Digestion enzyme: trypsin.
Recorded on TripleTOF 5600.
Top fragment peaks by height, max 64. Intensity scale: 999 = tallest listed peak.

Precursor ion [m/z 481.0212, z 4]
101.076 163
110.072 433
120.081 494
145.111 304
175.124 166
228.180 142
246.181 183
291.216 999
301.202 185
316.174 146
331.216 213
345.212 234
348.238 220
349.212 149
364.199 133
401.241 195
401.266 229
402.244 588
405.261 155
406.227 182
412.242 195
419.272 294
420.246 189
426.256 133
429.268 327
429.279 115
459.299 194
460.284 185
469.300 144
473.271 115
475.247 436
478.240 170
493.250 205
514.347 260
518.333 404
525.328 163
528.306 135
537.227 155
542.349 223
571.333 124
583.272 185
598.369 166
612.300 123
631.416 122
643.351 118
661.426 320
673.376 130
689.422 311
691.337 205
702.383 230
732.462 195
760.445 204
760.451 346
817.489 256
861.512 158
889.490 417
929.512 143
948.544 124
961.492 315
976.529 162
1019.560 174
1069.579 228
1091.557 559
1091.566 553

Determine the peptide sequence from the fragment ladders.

Given a precursor m/z of 481.0212 and a charge of 4+, the neutral mass equals 1920.056 Da.

The y series goes from the C-terminus, and its starting value is water plus a proton (19.018):
y1 291.216: +272.198 = K(+144.10)
y2 419.272: +128.056 = Q
y3 518.333: +99.061 = V
y4 631.416: +113.083 = L/I
Remaining mass between the last y ion and MH+: 1289.65 = a stretch that the mass alone does not identify

b series (read from the N-terminus; start 1.007, a proton):
b2 429.268: +428.261 = a gap consistent with Q + R, after taking off the terminal +144.10
b3 542.349: +113.081 = L/I
b4 689.422: +147.073 = F
b5 760.451: +71.029 = A
b6 889.490: +129.039 = E
b7 976.529: +87.039 = S
b8 1091.557: +115.028 = D

The complement of y 631.416 lies 199.10 from b 1091.557: a gap consistent with A + Q

Putting the steps together: [428.261 Da]LFAESD[199.10 Da]LVQK[iTRAQ4plex]. This is not a full sequence. L is written for L/I.

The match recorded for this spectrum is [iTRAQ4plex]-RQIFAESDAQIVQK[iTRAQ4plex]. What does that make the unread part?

[iTRAQ4plex]-RQ weighs 428.262, for the gap of 428.261.
AQ weighs 199.096, for the gap of 199.10.
The peptide's calculated mass is 1920.067 Da.

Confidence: high, 99%
Peak assignments: 120.081 [imm(F)], 291.216 [y1], 345.212 [b4++], 401.266 [a2], 402.244 [y2-NH3], 412.242 [b2-NH3], 419.272 [y2], 429.268 [b2], 473.271 [y7++], 514.347 [a3], 518.333 [y3], 525.328 [b3-NH3], 542.349 [b3], 631.416 [y4], 661.426 [a4], 689.422 [b4], 702.383 [b11++], 732.462 [a5], 760.451 [b5], 889.490 [b6], 976.529 [b7], 1091.557 [b8]